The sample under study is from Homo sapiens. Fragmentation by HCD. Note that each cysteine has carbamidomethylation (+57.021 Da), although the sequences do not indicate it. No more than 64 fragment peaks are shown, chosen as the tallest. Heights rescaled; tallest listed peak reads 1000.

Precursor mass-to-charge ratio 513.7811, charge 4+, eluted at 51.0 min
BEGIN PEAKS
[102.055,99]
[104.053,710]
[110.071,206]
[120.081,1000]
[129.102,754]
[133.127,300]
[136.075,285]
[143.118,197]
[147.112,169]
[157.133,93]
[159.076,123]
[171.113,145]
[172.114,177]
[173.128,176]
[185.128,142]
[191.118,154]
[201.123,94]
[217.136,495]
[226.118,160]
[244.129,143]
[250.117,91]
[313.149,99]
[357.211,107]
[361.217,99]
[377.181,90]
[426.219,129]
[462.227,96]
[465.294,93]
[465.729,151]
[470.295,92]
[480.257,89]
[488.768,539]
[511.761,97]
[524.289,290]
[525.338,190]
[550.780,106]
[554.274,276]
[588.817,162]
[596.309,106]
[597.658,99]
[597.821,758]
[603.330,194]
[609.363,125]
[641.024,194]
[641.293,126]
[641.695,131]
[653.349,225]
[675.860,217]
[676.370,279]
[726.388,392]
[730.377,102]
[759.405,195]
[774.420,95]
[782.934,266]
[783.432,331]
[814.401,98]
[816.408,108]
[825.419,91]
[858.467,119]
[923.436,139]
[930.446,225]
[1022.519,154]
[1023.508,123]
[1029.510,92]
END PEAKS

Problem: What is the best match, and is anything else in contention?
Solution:
#1 MLDKLTGVFAPRPSTGPHK | 0.99

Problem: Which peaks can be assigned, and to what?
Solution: 104.053 imm M | 110.071 imm H | 120.081 imm F | 129.102 y1-H2O+ | 147.112 y1+ | 159.076 int. TG | 191.118 y3++ | 217.136 a2+ | 244.129 int. DK | 357.211 int. LDK | 470.295 int. LDKL | 480.257 y9-NH3++ | 488.768 y9++ | 524.289 y10++ | 588.817 y11-H2O++ | 596.309 int. PRPSTG | 597.821 y11++ | 603.330 y17+++ | 641.024 y18+++ | 675.860 y13++ | 726.388 y14++ | 759.405 b7+ | 774.420 y15-NH3++ | 782.934 y15++ | 783.432 y15++ iso1 | 858.467 b8+
Likely interfering peptide: KKDSETSFVPTNMAVNYVQHNR, charge 5, m/z 513.86; its peaks: 426.219 y3+ | 554.274 y4+ | 653.349 y5+ | 816.408 y6+ | 930.446 y7+ | 1022.519 b9+